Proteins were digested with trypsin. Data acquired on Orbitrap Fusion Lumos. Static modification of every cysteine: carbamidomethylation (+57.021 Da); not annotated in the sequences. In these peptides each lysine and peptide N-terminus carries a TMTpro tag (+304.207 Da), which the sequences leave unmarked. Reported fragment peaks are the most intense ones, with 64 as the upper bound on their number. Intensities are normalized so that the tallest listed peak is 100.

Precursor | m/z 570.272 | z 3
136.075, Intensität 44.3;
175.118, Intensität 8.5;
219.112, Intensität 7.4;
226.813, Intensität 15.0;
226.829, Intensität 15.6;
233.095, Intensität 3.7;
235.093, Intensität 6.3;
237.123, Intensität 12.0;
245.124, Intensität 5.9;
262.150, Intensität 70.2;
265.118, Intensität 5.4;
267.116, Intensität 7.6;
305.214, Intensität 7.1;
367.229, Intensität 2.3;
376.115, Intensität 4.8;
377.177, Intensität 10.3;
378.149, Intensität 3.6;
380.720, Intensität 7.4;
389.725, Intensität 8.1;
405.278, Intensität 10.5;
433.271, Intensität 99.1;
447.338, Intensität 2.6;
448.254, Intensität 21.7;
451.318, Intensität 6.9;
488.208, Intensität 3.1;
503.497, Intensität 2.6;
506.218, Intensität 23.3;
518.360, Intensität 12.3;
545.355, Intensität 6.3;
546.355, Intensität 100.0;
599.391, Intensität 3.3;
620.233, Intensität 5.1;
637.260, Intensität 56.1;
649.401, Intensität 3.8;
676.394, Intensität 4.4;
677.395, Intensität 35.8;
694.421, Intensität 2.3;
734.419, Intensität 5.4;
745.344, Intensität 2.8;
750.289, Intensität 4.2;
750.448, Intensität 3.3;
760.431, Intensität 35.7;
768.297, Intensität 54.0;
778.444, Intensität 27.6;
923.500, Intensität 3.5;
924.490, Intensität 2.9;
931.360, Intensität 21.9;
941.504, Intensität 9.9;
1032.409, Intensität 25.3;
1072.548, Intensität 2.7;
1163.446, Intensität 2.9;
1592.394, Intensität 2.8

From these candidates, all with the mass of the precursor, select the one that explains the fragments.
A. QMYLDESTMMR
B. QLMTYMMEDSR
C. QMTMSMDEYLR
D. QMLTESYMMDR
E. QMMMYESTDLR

B fits best.

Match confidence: 99%
Peak assignments:
mz,ion
175.118,y1
262.150,y2
377.177,y3
506.218,y4
637.260,y5
768.297,y6
931.360,y7
1032.409,y8
1163.446,y9
433.271,b1
546.355,b2
677.395,b3
778.444,b4
941.504,b5
1072.548,b6
245.124,y2-NH3
488.208,y4-H2O
620.233,y5-NH3
750.289,y6-H2O
760.431,b4-H2O
923.500,b5-H2O
405.278,a1
518.360,a2
649.401,a3
750.448,a4
233.095,int. MT
237.123,int. TY-CO
265.118,int. TY
376.115,int. MED
136.075,Y immonium
305.214,intact tag